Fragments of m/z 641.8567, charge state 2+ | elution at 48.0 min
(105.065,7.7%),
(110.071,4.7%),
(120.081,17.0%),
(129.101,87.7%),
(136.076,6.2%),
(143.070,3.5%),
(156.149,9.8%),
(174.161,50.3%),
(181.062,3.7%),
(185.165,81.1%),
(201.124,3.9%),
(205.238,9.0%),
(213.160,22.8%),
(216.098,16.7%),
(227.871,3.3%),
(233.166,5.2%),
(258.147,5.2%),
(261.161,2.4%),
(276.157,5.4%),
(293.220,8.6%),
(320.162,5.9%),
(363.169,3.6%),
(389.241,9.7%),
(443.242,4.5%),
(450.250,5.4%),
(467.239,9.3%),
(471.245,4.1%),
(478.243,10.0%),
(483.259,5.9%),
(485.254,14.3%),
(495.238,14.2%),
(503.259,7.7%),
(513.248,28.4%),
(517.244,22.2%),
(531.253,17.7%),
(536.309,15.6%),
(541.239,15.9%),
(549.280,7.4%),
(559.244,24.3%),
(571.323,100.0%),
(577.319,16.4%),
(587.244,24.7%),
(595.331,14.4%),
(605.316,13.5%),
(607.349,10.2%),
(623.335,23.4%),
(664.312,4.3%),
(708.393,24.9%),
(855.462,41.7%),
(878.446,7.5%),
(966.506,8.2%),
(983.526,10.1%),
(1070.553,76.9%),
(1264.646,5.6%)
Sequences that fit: {"VISQFTAFIEK": 0.99}
Modifications: none
Elemental formula: C61H95N13O17
Calculated monoisotopic mass: 1281.6969 Da
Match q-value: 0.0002
Observed mass: 1281.699 Da
Residues the ladder does not order: V1-I2, E10-K11
Ion assignments:
m/z 120.081: imm F
m/z 129.101: y1-H2O
m/z 185.165: a2
m/z 213.160: b2
m/z 258.147: y2-H2O
m/z 276.157: y2
m/z 320.162: int. FTA
m/z 363.169: int. SQF
m/z 389.241: y3
m/z 483.259: y8-H2O²⁺
m/z 536.309: y4
m/z 607.349: y5
m/z 708.393: y6
m/z 855.462: y7
m/z 983.526: y8
m/z 1070.553: y9

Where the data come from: The digestion used trypsin.